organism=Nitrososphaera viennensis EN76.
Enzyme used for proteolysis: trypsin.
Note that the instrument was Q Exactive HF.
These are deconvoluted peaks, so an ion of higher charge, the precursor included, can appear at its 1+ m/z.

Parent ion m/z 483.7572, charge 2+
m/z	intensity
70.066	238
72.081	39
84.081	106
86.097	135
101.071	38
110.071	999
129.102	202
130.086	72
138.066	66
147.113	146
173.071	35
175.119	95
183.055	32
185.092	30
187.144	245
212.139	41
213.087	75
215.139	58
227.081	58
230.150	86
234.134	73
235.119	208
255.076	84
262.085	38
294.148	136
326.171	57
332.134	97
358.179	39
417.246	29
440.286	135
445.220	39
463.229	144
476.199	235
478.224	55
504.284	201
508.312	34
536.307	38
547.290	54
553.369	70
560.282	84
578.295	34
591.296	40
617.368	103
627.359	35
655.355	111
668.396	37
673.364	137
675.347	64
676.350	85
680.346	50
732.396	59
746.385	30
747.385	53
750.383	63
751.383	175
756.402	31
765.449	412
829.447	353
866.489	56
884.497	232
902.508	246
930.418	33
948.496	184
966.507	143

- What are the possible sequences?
  HPDLPLM[+15.9949]K
Est. probability: 99%
Close rivals: -

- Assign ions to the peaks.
  110.071 H immonium
765.449 y7-CH4SO
829.447 y7
70.066 P immonium
235.119 b2
129.102 y1-H2O
504.284 y4
147.113 y1
463.229 b4
966.507 precursor
673.364 b6
294.148 y2
440.286 y4-CH4SO
86.097 L/I immonium
655.355 b6-H2O
84.081 K-NH3 immonium
617.368 y5
332.134 b3-H2O
230.150 y2-CH4SO
560.282 b5
213.087 int(PD)
130.086 y1-NH3
553.369 y5-CH4SO
732.396 y6
326.171 int(PDL)
445.220 b4-H2O
358.179 int(PLM[+15.9949])
536.307 int(PDLPL)
668.396 y6-CH4SO
756.402 b7-CH4SO
185.092 int(PD-CO)

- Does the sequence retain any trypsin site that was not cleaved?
  The peptide contains none.